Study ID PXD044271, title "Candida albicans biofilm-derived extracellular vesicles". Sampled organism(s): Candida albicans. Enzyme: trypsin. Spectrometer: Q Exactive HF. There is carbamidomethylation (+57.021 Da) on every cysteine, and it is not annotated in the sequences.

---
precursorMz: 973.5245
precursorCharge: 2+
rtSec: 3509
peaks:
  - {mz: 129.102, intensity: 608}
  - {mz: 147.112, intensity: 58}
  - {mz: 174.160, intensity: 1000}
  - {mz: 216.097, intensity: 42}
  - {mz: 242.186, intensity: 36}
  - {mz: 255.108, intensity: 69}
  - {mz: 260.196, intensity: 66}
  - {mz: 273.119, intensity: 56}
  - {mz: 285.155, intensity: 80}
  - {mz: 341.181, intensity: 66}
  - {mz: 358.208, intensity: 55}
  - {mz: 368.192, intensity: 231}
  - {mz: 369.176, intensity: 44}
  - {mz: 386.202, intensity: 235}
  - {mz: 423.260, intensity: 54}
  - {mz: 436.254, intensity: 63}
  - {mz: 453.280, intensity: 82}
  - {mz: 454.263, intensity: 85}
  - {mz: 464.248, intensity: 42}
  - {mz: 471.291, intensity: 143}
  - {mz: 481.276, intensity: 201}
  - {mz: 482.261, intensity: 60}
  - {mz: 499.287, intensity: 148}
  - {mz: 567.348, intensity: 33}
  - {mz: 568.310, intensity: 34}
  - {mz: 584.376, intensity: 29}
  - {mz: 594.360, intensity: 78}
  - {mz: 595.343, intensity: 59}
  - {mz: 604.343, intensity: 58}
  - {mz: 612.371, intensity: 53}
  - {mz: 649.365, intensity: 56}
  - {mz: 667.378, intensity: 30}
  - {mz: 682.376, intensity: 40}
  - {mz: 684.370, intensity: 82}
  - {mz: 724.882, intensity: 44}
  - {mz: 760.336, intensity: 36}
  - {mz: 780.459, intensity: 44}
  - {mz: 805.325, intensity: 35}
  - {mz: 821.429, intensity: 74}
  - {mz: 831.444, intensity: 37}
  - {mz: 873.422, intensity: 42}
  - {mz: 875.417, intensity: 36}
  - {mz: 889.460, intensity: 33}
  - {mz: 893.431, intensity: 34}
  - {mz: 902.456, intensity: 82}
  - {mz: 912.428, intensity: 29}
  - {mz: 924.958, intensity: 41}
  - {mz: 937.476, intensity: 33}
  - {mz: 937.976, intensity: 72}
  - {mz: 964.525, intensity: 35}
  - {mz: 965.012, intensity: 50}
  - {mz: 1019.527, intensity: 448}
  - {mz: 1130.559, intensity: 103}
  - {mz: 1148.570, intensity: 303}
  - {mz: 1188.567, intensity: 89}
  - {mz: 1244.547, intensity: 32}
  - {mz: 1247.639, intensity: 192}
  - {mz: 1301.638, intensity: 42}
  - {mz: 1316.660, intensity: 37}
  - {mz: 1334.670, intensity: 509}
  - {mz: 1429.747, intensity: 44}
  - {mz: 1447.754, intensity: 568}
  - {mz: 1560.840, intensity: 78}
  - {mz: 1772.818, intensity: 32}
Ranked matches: {"LGNTILSVEPTHNFYLK": 0.99}
Modifications: none; Formula: C90H140N22O26; Calculated monoisotopic mass: 1945.0309 Da; Bond coverage: 12 of 16; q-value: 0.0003; Protein: Hyphally regulated cell wall protein 1 (HYR1, Q5AL03); Residues: 206-222; Observed mass: 1945.034 Da; Order taken from the database: L1-N3, P10-T11, N13-F14
Matched peaks: 129.102 = y1-H2O, 147.112 = y1, 216.097 = internal-NT, 242.186 = y2-H2O, 255.108 = internal-GNT-H2O, 260.196 = y2, 273.119 = internal-GNT, 285.155 = b3, 358.208 = a4, 368.192 = b4-H2O, 369.176 = b4-NH3, 386.202 = b4, 423.260 = y3, 471.291 = a5, 481.276 = b5-H2O, 482.261 = b5-NH3, 499.287 = b5, 584.376 = a6, 594.360 = b6-H2O, 595.343 = b6-NH3, 612.371 = b6, 682.376 = b7-NH3, 684.370 = y5, 760.336 = internal-PTHNFY, 780.459 = b8-H2O, 821.429 = y6, 831.444 = y14 2+, 965.012 = precursor-NH3 2+, 1019.527 = y8, 1130.559 = y9-H2O, 1148.570 = y9, 1247.639 = y10, 1316.660 = y11-H2O, 1334.670 = y11, 1429.747 = y12-H2O, 1447.754 = y12, 1560.840 = y13